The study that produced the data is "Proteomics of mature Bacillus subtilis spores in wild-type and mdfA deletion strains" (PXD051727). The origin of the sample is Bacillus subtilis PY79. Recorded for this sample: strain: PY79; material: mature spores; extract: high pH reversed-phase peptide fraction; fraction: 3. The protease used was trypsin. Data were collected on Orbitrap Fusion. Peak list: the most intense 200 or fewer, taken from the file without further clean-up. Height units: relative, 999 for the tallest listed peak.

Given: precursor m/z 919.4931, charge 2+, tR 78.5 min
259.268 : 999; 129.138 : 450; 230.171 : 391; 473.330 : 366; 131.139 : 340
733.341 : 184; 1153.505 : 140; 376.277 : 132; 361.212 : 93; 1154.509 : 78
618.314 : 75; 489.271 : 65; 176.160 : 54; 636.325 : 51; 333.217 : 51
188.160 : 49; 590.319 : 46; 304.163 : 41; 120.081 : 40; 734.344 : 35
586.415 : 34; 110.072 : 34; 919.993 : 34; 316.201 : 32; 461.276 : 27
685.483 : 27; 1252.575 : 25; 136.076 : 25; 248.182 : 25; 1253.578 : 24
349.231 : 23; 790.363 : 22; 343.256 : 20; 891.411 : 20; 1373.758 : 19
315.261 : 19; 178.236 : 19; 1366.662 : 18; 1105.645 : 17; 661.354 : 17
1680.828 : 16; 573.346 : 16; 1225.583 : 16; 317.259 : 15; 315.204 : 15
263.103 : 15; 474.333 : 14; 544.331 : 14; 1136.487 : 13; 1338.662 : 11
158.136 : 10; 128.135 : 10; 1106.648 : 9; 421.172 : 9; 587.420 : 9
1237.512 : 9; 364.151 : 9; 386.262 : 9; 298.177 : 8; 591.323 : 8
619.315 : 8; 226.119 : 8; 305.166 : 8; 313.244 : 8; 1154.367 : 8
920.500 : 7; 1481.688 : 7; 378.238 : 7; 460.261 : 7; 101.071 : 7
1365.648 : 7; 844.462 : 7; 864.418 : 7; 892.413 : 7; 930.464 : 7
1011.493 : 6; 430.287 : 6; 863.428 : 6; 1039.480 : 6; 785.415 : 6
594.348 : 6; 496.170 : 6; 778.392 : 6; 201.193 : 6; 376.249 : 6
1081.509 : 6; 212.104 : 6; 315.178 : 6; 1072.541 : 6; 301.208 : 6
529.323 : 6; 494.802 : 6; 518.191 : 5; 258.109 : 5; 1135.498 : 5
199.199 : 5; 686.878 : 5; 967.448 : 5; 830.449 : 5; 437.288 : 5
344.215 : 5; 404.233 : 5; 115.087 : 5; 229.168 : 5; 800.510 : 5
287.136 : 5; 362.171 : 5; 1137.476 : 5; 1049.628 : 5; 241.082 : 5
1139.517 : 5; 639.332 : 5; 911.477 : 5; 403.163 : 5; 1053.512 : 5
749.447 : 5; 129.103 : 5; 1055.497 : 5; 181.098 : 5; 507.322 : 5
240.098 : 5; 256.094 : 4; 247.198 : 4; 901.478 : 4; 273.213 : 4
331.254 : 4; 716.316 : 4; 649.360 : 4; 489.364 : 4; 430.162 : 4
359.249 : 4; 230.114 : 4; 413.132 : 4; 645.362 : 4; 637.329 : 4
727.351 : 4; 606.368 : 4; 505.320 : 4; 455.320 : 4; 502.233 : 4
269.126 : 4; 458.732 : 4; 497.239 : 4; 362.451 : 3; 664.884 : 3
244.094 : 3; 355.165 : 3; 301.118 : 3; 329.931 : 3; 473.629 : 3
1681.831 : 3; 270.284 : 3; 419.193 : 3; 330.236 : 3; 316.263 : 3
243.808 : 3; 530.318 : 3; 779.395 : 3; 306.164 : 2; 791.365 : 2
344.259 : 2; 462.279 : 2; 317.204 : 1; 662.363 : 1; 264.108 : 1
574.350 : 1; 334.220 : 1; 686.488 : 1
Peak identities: 101.071: imm(Q), 120.081: imm(F), 128.135: tag reporter, 129.138: tag reporter, 131.139: tag reporter, 230.114: int(QE-CO), 230.171: tag ion, 240.098: int(QE-H2O), 258.109: int(QE), 263.103: int(FD), 264.108: int(FD) iso1, 333.217: a1, 334.220: a1 iso1, 359.249: y1-NH3, 361.212: b1, 362.171: int(FDV), 364.151: int(TFD), 376.277: y1, 421.172: int(N[Deamidated]GTF), 430.162: int(QEN[Deamidated]G), 455.320: y2-H2O, 461.276: a2, 462.279: a2 iso1, 473.330: y2, 474.333: y2 iso1, 489.271: b2, 586.415: y3, 587.420: y3 iso1, 590.319: a3, 591.323: a3 iso1, 618.314: b3, 619.315: b3 iso1, 685.483: y4, 686.488: y4 iso1, 716.316: b4-NH3, 733.341: b4, 734.344: b4 iso1, 790.363: b5, 791.365: b5 iso1, 800.510: y5, 891.411: b6, 892.413: b6 iso1, 1105.645: y8, 1106.648: y8 iso1, 1135.498: b8-H2O, 1136.487: b8-NH3, 1153.505: b8, 1154.509: b8 iso1, 1252.575: b9, 1253.578: b9 iso1, 1365.648: b10
Shortlist:
1. [TMT6plex]-MQEN[Deamidated]GTFDVLPK[TMT6plex] - 0.99
PTMs: a TMT 6/10/11-plex tag on the N-terminus, deamidation on N4 and a TMT 6/10/11-plex tag on K12 | Elemental formula: C76[13C]8H134N16[15N]2O25S | Mass error: +1.0 ppm | Matched intensity: 58% | Bond coverage: 11 of 11 | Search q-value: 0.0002 | From protein: Small ribosomal subunit protein uS2 (rpsB, P21464)